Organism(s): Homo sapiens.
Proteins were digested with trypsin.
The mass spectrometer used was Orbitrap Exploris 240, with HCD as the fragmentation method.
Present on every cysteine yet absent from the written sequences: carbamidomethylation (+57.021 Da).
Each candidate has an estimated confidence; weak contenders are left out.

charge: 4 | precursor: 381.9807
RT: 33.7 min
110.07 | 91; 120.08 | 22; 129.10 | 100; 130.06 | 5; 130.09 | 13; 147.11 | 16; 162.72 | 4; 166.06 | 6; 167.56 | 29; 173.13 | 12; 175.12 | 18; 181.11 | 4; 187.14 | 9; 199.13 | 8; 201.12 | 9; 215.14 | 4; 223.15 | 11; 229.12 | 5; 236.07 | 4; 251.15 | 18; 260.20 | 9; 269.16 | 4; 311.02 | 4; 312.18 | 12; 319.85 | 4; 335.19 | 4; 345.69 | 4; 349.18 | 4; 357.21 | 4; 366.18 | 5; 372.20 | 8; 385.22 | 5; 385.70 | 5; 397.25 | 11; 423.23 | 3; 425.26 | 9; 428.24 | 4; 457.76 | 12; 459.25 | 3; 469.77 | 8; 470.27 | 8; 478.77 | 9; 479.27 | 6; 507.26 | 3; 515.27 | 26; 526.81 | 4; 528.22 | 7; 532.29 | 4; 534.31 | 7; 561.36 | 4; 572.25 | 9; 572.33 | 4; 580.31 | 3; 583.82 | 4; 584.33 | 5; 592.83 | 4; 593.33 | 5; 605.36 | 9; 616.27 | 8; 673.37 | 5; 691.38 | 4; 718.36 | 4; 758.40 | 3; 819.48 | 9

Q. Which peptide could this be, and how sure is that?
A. VKLDIHTLAHHLK
Estimated confidence: confident, 99%
Could also be: nothing close

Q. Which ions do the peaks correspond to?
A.
Imm-H: 110.07
y_1-H2O: 129.10
y_1-NH3: 130.09
y_1: 147.11
y_3 2+: 199.13
y_2: 260.20
y_9 3+: 357.21
internal DIH: 366.18
y_3: 397.25
internal HTLA: 423.23
internal LAHH: 459.25
y_8-H2O 2+: 469.77
y_8-H2O 2+ M+1: 470.27
y_8 2+: 478.77
y_4: 534.31
y_10-H2O 2+: 583.82
y_10 2+: 592.83
y_10 2+ M+1: 593.33
y_5: 605.36
y_7: 819.48